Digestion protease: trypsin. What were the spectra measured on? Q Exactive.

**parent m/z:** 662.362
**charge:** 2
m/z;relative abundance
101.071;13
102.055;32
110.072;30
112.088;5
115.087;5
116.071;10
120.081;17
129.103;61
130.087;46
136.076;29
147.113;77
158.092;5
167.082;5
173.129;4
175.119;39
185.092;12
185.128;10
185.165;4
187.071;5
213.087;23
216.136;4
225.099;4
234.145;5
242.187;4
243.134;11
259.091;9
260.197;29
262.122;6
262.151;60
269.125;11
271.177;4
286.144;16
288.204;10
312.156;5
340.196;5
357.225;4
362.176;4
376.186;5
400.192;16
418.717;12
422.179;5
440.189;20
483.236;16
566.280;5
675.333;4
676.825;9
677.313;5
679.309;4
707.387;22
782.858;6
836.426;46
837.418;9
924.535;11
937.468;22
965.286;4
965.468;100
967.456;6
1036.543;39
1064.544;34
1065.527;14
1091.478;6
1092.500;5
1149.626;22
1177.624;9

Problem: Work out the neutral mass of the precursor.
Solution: By the relation M = (m/z − 1.00728) × 2, M is 1322.709 Da.

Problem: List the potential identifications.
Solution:
1. ERNPPIEEVIK	probable, 90%

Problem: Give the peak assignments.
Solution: b8 = 965.468, y1 = 147.113, y1-H2O = 129.103, y1-NH3 = 130.087, b7 = 836.426, a9 = 1036.543, b9 = 1064.544, a1 = 102.055, y2 = 260.197, b6 = 707.387, a10 = 1149.626, a8 = 937.468, b8(2+) = 483.236, b3 = 400.192, b7(2+) = 418.717, IE internal = 243.134, y8 = 924.535, b2-NH3 = 269.125, EE internal = 259.091, b10 = 1177.624, immonium R-NH3 = 112.088, PPIEE internal = 566.280, y2-H2O = 242.187

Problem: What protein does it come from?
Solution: Importin subunit alpha (NCU01249, Q1K6K3), residues 112 to 122.

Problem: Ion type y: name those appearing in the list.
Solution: y1, y2 and y8.

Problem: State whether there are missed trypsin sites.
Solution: No cut occurred after R2, so the count is 1.

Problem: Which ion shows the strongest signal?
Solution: m/z 965.468 corresponds to b8, i.e. the first 8 residues (ERNPPIEE), charge 1+.